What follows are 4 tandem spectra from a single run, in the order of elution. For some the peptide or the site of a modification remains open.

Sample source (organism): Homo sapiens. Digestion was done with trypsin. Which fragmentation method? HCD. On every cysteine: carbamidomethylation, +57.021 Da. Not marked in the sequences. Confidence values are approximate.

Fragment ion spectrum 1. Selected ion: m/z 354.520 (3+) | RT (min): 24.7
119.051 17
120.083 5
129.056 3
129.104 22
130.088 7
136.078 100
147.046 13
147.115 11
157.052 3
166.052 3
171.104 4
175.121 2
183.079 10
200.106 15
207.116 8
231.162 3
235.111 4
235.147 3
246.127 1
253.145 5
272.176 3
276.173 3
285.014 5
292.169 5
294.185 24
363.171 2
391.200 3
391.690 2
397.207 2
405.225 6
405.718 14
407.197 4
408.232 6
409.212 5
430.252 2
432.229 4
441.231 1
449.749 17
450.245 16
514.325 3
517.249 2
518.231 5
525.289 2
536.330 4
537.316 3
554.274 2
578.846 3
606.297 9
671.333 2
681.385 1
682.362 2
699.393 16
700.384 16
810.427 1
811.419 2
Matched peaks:
- 147.12: y1+
- 294.19: y2+
- 408.23: y3+
- 536.33: y4+
- 699.39: y5+
- 449.75: y7++
- 235.11: b2+
- 363.17: b3+
- 129.10: y1-H2O+
- 130.09: y1-NH3+
- 276.17: y2-H2O+
- 391.20: y3-NH3+
- 682.36: y5-NH3+
- 810.43: y6-NH3+
- 405.72: y6-NH3++
- 441.23: y7-NH3++
- 207.12: a2+
- 200.11: internal AQ
- 292.17: internal YK
- 120.08: imm. F
- 136.08: imm. Y
Possible sequences:
1) YAQYKNFK (99%)
Source protein: Fibrinogen-like protein 1 (FGL1, Q08830)
Position in protein: 185-192
Organism: Homo sapiens

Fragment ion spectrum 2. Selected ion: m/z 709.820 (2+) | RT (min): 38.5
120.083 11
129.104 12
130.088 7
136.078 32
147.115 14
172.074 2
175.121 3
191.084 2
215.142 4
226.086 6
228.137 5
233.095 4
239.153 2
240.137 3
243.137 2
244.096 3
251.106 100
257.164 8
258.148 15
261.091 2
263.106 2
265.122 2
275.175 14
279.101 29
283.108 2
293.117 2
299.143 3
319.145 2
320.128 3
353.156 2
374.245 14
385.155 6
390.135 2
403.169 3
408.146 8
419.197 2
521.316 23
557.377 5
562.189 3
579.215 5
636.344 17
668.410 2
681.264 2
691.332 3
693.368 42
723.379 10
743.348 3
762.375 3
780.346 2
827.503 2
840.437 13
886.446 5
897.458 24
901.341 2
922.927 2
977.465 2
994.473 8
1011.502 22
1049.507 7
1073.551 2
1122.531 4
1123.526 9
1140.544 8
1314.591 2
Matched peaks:
- 147.12: y1+
- 275.18: y2+
- 374.25: y3+
- 521.32: y4+
- 636.34: y5+
- 693.37: y6+
- 840.44: y7+
- 897.46: y8+
- 1011.50: y9+
- 1140.54: y10+
- 279.10: b2+
- 408.15: b3+
- 579.22: b5+
- 129.10: y1-H2O+
- 130.09: y1-NH3+
- 257.16: y2-H2O+
- 258.15: y2-NH3+
- 994.47: y9-NH3+
- 1122.53: y10-H2O+
- 1123.53: y10-NH3+
- 261.09: b2-H2O+
- 390.14: b3-H2O+
- 562.19: b5-NH3+
- 251.11: a2+
- 172.07: internal NG
- 226.09: internal EN-H2O
- 228.14: internal VQ
- 244.10: internal EN
- 263.11: internal N(+0.98)F
- 265.12: internal YE-CO
- 293.12: internal YE
- 319.15: internal NGF
- 320.13: internal FGN(+0.98)
- 419.20: internal GN(+0.98)FV
- 120.08: imm. F
- 136.08: imm. Y
Possible sequences:
1) DYENGFGN(+0.98)FVQK (99%)
Source protein: Fibrinogen-like protein 1 (FGL1, Q08830)
Position in protein: 139-150
Organism: Homo sapiens

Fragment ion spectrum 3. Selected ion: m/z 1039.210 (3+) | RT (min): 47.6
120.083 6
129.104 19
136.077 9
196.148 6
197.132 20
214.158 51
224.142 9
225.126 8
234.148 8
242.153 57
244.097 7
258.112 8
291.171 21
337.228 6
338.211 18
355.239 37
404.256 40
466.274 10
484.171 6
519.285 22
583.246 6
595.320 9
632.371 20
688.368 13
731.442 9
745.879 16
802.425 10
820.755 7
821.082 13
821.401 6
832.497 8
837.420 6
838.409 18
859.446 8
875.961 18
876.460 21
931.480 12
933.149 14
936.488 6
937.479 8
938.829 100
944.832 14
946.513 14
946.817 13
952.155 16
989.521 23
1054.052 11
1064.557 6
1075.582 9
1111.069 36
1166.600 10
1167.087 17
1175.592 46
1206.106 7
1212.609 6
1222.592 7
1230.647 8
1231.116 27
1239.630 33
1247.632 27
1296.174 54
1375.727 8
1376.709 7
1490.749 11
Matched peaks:
- 234.15: y2+
- 291.17: y3+
- 404.26: y4+
- 519.29: y5+
- 632.37: y6+
- 731.44: y7+
- 832.50: y8+
- 1075.58: y10+
- 1247.63: y12+
- 1375.73: y13+
- 688.37: y13++
- 1490.75: y14+
- 745.88: y14++
- 802.43: y15++
- 875.96: y16++
- 989.52: y18++
- 1054.05: y19++
- 1111.07: y20++
- 1175.59: y21++
- 1239.63: y22++
- 1296.17: y23++
- 944.83: y25+++
- 129.10: y1-H2O+
- 931.48: y17-NH3++
- 1167.09: y21-NH3++
- 1231.12: y22-NH3++
- 355.24: internal QLL
- 120.08: imm. F
- 876.46: y16++ isotope
Possible sequences:
1) (+42.01)-IKQLLQENEVQFLDKGDENTVIDLGSK (80%)
2) IK(+42.01)QLLQENEVQFLDKGDENTVIDLGSK (15%)
Source protein: Fibrinogen-like protein 1 (FGL1, Q08830)
Position in protein: 51-77
Organism: Homo sapiens

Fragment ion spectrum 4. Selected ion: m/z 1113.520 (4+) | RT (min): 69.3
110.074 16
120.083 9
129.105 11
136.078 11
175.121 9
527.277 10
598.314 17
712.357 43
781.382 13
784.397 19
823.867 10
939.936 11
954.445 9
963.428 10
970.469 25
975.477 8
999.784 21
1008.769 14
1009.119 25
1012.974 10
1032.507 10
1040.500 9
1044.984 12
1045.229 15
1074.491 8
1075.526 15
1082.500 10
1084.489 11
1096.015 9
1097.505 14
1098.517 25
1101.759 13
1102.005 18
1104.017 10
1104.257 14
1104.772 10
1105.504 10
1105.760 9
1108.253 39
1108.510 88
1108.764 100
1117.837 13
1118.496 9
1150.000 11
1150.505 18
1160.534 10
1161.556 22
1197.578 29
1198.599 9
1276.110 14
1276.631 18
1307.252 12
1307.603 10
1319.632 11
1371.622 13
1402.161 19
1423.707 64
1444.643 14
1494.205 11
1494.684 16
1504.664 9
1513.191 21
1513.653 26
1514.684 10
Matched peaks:
- 175.12: y1+
- 527.28: y4+
- 598.31: y5+
- 784.40: y6+
- 970.47: y7+
- 1098.52: y8+
- 1197.58: y9+
- 1423.71: y11+
- 712.36: y11++
- 939.94: y15++
- 975.48: y16++
- 1075.53: y18++
- 1161.56: y20++
- 1276.11: y23++
- 1319.63: y24++
- 1494.21: y27++
- 1514.68: b28++
- 110.07: imm. H
- 120.08: imm. F
- 136.08: imm. Y
Possible sequences:
1) (+42.01)-VGDEKNFYELNIGEYSGTAGDSLAGNFHPEVQWWASHQR (90%)
Source protein: Fibrinogen-like protein 1 (FGL1, Q08830)
Position in protein: 193-231
Organism: Homo sapiens